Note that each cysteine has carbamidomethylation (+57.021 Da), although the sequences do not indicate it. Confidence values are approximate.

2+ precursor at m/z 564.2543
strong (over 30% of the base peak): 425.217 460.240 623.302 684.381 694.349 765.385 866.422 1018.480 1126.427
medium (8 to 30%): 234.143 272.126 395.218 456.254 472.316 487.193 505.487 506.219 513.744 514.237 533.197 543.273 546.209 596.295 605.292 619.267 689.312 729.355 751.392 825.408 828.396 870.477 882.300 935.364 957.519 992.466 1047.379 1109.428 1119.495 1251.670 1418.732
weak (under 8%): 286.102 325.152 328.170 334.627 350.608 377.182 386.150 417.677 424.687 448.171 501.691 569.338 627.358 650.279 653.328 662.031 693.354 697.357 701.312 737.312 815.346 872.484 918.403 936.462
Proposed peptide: TCTAAYPESK
Match confidence: 99%
Also possible: none close
Formula: C47H74N12O18S
Theoretical neutral mass: 1126.4965 Da
Intensity explained: 32%
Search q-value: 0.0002
Protein match: Immunoglobulin heavy constant alpha 1 (IGHA1, P01876)
Measured neutral mass: 1126.494 Da
Cleavage: one end was not made by the enzyme
Peak annotations:
234.143: y2
460.240: y4
487.193: b5-H2O
605.292: y5-H2O
623.302: y5
694.349: y6
765.385: y7
866.422: y8

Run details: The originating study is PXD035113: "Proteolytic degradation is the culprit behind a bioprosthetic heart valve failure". The sample derives from Homo sapiens. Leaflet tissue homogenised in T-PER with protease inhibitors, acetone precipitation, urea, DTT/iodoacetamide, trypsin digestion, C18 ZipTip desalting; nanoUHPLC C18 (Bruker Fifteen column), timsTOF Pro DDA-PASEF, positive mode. Digestion enzyme: trypsin.